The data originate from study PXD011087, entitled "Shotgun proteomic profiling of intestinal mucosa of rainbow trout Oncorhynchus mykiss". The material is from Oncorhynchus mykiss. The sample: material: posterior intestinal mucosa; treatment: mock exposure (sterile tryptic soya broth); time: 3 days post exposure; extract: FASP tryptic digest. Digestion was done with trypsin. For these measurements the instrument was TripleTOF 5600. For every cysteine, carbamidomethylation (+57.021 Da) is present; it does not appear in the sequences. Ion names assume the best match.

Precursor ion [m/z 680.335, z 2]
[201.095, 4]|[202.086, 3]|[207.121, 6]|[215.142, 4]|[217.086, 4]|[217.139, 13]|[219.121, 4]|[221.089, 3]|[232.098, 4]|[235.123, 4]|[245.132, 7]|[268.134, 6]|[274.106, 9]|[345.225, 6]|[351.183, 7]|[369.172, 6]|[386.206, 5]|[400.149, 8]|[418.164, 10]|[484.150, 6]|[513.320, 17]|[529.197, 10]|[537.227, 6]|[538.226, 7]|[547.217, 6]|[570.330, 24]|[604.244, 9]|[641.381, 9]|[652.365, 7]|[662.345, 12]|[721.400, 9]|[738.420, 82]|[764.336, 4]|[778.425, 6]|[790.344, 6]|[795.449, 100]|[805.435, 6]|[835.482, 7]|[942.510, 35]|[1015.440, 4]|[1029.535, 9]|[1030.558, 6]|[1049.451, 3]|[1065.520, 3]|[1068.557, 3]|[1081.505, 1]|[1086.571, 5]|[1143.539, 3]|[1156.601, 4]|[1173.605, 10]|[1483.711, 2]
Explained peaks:
345.225 → y3 +GLR
513.320 → y5 +PA
570.330 → y6 +G
641.381 → y7 +A
738.420 → y8 +P
795.449 → y9 +G
942.510 → y10 +F
1029.535 → y11 +S
1086.571 → y12 +G
1173.605 → y13 +S
274.106 → b3 +GES
418.164 → b5 +GS
790.344 → b9
1015.440 → b12 +GPA
721.400 → y8-NH3
778.425 → y9-NH3
1068.557 → y12-H2O
400.149 → b5-H2O
547.217 → b6-H2O
604.244 → b7-H2O
Plausible peptides:
1) GESGSFGPAGPAGLR: 99%
Modifications: none
Formula: C58H90N18O20
Cleavages seen: 10 of 14
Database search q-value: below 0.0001
Stretches of unproven order: G1-E2, P11-A12, G13-R15